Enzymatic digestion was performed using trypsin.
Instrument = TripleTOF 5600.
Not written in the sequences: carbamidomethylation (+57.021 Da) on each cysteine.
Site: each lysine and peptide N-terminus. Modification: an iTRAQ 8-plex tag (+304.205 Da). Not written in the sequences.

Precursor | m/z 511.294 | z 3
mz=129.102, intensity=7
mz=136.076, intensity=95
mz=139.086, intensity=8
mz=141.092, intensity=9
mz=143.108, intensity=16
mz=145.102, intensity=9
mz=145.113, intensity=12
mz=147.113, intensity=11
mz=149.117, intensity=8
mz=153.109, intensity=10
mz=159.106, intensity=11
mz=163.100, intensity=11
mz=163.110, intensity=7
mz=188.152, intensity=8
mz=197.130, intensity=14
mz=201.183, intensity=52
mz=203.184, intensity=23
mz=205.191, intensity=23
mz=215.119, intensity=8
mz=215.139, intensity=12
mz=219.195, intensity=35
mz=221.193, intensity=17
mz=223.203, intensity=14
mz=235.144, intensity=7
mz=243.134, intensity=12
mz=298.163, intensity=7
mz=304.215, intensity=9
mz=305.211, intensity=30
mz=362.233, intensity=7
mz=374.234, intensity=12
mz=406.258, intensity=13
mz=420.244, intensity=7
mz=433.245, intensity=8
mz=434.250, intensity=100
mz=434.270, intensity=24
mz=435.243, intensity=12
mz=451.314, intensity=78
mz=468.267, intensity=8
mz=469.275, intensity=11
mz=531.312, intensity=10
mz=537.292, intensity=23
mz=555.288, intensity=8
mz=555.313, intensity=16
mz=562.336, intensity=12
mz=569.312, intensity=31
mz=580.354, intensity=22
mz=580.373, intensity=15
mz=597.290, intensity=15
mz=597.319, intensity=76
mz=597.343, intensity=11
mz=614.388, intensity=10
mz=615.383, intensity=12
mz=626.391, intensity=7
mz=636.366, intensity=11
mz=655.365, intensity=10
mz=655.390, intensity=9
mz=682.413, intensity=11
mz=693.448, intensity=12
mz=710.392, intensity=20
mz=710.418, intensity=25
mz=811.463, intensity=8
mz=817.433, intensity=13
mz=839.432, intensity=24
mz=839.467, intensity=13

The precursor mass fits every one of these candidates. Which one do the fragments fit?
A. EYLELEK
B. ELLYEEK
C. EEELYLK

Candidate A, EYLELEK. The b and y ions that match come to 7 for A, 3 for B and 2 for C.

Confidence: very high, 99%
Interpreted peaks: 434.250 is b1; 136.076 is imm. Y; 451.314 is y1; 597.319 is b2; 569.312 is a2; 305.211 is cleaved tag; 839.432 is b4; 580.354 is y2; 710.392 is b3; 406.258 is a1; 693.448 is y3; 562.336 is y2-18; 682.413 is a3